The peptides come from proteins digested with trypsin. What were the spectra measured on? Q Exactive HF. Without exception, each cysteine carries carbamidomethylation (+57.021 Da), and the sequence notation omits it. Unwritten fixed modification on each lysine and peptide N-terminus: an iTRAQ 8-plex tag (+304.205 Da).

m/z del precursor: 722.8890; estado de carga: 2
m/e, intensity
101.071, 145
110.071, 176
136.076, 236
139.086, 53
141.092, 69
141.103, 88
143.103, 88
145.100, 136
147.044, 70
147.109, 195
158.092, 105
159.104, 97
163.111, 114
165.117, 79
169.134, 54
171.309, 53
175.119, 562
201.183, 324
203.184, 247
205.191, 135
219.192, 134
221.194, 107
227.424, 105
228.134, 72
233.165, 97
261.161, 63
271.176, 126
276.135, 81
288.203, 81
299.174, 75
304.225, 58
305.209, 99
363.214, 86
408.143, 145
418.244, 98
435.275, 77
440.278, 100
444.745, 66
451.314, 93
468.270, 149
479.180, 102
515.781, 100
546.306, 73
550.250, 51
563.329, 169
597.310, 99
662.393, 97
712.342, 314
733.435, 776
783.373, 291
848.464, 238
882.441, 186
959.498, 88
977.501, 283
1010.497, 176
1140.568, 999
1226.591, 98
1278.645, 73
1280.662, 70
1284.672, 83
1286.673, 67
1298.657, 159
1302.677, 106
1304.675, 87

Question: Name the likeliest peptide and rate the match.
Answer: YEDAVQFIR
Est. probability: 99%

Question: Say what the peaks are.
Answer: y1 +R = 175.119, y2 +I = 288.203, y3 +F = 435.275, y4 +Q = 563.329, y5 +V = 662.393, y6 +A = 733.435, y7 +D = 848.464, y8 +E = 977.501, b1 +Y = 468.270, b2 +E = 597.310, b3 +D = 712.342, b4 +A = 783.373, b5 +V = 882.441, b6 +Q = 1010.497, y1-NH3 = 158.092, y2-NH3 = 271.176, y3-NH3 = 418.244, y4-NH3 = 546.306, y8-H2O = 959.498, b7-NH3 = 1140.568, a1 = 440.278, int(VQ) = 228.134, int(FI-CO) = 233.165, int(FI) = 261.161, int(QF) = 276.135, imm(Q) = 101.071, imm(Y) = 136.076, tag ion = 305.209

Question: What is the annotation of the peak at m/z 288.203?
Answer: m/z 288.203 is identified as y2, representing the last 2 residues (IR), charge 1+.

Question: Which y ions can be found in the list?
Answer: y1, y2, y3, y4, y5, y6, y7 and y8.

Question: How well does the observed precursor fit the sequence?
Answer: That is an error of -2.1 ppm, since the calculated m/z is 722.8905.

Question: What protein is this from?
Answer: Tyrosine specific protein phosphatases domain-containing protein (A0A8C2Y103), residues 159 to 167 (shared; other genes: 7).